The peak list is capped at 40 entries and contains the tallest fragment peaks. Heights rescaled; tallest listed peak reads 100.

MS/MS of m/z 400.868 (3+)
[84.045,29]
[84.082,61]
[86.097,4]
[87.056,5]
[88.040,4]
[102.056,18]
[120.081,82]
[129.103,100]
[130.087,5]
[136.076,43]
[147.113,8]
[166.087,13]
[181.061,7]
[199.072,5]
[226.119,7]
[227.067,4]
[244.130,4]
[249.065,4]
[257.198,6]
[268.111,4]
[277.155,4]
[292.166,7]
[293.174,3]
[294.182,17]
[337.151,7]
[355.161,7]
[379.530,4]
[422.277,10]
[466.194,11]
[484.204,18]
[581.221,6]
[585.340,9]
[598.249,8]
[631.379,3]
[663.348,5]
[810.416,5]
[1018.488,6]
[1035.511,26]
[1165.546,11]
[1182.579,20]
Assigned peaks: y1 +F at 166.09, y2 +K at 294.18, y3 +K at 422.28, y4 +Y at 585.34, y4^2 at 293.17, b8 at 1035.51, y2-NH3 at 277.16, y6-H2O at 810.42, b2-H2O at 227.07, b3-H2O at 355.16, b4-H2O at 484.20, b5-H2O at 598.25, b8-NH3 at 1018.49, a1 at 102.06, int. DK at 244.13, int. KK at 257.20, int. YK at 292.17, Imm-E-H2O at 84.05, Imm-K-NH3 at 84.08, Imm-N at 87.06, Imm-D at 88.04, Imm-F at 120.08, Imm-Y at 136.08
Candidates, best first:
  EDKENYKKF [0.99]
Mods: none | Elemental formula: C54H81N13O18 | Theoretical neutral mass: 1199.5823 Da | Intensity explained: 65% | Measured neutral mass: 1199.582 Da

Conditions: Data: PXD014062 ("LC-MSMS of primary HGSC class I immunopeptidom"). Taxon: Homo sapiens. Tumor homogenized in CHAPS lysis buffer; MHC class I peptides immunoprecipitated with W6/32 antibody beads, dried; nano-LC C18 56-min gradient on Q Exactive HF, data-dependent top-20 MS/MS. Conditions of this sample: material: ovarian tumor tissue; clinical group: high-grade serous ovarian carcinoma; extract: MHC class I immunoprecipitated peptides (W6/32). The samples were not digested with a protease. MS instrument: Q Exactive HF.